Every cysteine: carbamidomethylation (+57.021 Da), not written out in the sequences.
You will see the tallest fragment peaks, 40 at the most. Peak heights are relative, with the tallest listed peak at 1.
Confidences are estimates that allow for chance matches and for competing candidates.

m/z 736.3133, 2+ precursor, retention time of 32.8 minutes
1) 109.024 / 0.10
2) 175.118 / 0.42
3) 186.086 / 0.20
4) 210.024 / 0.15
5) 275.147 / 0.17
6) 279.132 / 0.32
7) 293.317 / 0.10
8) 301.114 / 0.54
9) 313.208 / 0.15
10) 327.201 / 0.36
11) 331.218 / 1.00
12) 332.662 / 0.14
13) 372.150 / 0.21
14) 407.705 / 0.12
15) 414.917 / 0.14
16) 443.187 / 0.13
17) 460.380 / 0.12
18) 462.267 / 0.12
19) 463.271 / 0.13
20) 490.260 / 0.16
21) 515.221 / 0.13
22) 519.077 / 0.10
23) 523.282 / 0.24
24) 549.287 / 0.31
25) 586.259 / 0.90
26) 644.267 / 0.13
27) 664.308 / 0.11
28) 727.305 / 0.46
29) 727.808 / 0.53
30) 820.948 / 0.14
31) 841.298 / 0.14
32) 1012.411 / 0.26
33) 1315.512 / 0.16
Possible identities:
  ANDAASYDDW[Dioxidation]RR - probable, 90%
Modified residues: dioxidation on W10
Formula: C60H86N20O24
Theoretical neutral mass: 1470.6124 Da
Intensity explained: 64%
Cleavages seen: 8 of 11
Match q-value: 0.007
Assigned peaks:
m/z 331.218: y2
m/z 586.259: y9++
m/z 301.114: b3
m/z 727.808: prec-H2O++ isotope
m/z 727.305: prec-H2O++
m/z 175.118: y1
m/z 549.287: y3
m/z 1012.411: y7-NH3
m/z 372.150: b4
m/z 186.086: b2
m/z 313.208: y2-H2O
m/z 443.187: b5
m/z 515.221: y7++
m/z 664.308: y4

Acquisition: Metaproteomics of free-living bacterioplankton (0.2–3 µm) during a North Sea spring phytoplankton bloom, sampled at 7 am and 9 pm on three consecutive days to resolve semi-diurnal changes, plus single morning samples six days before and four days after to capture longer-term changes. Each filter was analysed in replicate by gel fractionation LC-MS/MS. Proteolytic enzyme: trypsin. Recorded with HCD fragmentation (instrument: Q Exactive).